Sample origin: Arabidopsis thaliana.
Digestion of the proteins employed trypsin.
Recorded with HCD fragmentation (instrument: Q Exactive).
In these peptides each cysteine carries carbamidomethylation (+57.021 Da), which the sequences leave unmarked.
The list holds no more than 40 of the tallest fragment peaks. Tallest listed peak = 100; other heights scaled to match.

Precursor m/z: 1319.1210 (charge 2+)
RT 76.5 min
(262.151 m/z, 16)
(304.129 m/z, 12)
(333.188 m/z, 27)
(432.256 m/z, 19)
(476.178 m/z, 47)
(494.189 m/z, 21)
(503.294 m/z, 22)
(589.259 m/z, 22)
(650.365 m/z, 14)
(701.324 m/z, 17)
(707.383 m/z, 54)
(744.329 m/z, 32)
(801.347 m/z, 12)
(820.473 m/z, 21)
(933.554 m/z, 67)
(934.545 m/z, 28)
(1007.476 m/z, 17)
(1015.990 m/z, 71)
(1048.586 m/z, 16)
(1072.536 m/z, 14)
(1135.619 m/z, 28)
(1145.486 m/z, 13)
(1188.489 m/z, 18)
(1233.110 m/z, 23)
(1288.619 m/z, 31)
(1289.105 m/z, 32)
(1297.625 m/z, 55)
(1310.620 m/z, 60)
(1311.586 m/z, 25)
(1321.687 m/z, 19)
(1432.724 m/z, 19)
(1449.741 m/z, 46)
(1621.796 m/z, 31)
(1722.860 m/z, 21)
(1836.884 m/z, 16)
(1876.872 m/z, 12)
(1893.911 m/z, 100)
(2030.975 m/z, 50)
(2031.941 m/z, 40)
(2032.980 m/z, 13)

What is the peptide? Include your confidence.
(+43.01)-EGYTIHGNTGDQWSDLLGFAVASR
Reliability: probable

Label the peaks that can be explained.
m/z 262.15: y2
m/z 333.19: y3
m/z 432.26: y4
m/z 476.18: b4-18
m/z 494.19: b4
m/z 503.29: y5
m/z 589.26: b5-18
m/z 650.37: y6
m/z 707.38: y7
m/z 744.33: b6
m/z 801.35: b7
m/z 820.47: y8
m/z 933.55: y9
m/z 1007.48: y19-17^2
m/z 1015.99: y19^2
m/z 1048.59: y10
m/z 1072.54: y20^2
m/z 1135.62: y11
m/z 1188.49: b11
m/z 1233.11: y23^2
m/z 1310.62: p-17^2
m/z 1321.69: y12
m/z 1432.72: y13-17
m/z 1449.74: y13
m/z 1621.80: y15
m/z 1722.86: y16
m/z 1836.88: y17
m/z 1876.87: y18-17
m/z 1893.91: y18
m/z 2030.98: y19

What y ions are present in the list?
y2, y3, y4, y5, y6, y7, y8, y9, y10, y11, y12, y13, y15, y16, y17, y18, y19, y20 and y23.

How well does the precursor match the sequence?
The calculated m/z is 1319.1200, so the error is +0.7 ppm.

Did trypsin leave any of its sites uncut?
No, none.

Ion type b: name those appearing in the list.
b4, b6, b7 and b11.